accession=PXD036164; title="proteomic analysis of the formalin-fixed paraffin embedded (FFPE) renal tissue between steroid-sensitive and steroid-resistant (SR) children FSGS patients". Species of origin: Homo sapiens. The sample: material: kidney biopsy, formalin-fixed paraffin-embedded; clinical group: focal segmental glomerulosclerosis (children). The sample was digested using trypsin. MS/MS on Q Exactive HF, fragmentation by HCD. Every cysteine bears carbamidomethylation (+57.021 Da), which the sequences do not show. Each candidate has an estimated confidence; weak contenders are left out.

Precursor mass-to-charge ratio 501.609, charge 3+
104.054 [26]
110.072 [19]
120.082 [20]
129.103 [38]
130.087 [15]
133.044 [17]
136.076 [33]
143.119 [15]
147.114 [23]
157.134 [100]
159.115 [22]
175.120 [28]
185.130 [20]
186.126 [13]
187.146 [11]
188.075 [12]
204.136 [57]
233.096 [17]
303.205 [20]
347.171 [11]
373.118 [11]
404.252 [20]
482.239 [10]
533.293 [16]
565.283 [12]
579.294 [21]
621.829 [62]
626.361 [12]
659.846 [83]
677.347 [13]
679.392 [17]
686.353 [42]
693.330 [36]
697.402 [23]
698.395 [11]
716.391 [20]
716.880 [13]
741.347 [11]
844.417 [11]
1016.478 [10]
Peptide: ALGRPTTLCETVGK - 0.99
Modified residues: only the fixed ones | Elemental formula: C63H111N19O21S | Theoretical neutral mass: 1501.7923 Da | Protein match: UDP-glucuronosyltransferase 2A3 (UGT2A3, Q6UWM9) | Protein positions: 237-250 | Species: Homo sapiens | Residues the ladder does not order: G3-T7
Fragment assignments: y1-H2O (129.103), y1-NH3 (130.087), C(cam) immonium (133.044), y1 (147.114), a2 (157.134), b2 (185.130), y2-H2O (186.126), y2 (204.136), y3 (303.205), y6^2 (347.171), y4 (404.252), y5 (533.293), y12^2 (659.846), b7-H2O (679.392), y6 (693.330), b7 (697.402), y13^2 (716.391)